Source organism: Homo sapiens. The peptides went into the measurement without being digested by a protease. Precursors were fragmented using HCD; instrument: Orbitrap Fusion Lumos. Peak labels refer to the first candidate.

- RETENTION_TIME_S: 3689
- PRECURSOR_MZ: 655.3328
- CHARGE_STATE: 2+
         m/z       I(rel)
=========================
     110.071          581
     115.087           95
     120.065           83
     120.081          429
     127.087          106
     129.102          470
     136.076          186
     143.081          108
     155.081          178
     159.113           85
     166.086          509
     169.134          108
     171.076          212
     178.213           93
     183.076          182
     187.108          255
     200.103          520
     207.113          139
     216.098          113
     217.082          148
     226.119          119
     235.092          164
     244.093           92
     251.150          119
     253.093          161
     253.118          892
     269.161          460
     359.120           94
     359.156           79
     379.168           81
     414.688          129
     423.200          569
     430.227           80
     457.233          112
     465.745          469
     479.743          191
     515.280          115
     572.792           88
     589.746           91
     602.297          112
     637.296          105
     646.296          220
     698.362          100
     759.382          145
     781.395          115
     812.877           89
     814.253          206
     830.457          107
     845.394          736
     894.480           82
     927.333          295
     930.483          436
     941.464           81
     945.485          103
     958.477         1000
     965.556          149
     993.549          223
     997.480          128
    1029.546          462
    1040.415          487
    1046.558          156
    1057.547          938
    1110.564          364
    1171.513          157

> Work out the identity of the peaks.
F immonium	120.081
internal VS-CO	159.113
y1	166.086
b2-NH3	183.076
internal VS	187.108
b2	200.103
y2	253.118
b7-NH3++	414.688
b7++	423.200
b8++	479.743
b10++	572.792
b6	698.362
b7-CH4SO	781.395
b7	845.394
b8-CH4SO	894.480
a8	930.483
b8	958.477
b9-CH4SO	993.549
y8	997.480
a9	1029.546
y9-CH4SO	1046.558
b9	1057.547
y9	1110.564

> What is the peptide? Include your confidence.
AQLNRDM[Oxidation]IVSF [99%]

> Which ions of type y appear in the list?
y1, y2, y8 and y9.

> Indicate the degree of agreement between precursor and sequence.
Calculated m/z: 655.3321; error: +1.1 ppm.

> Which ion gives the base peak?
The peak at m/z 958.477 belongs to b8, i.e. the first 8 residues (AQLNRDMI), charge 1+.

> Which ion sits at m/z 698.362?
Identity of m/z 698.362: b6 - the first 6 residues (AQLNRD), charge 1+.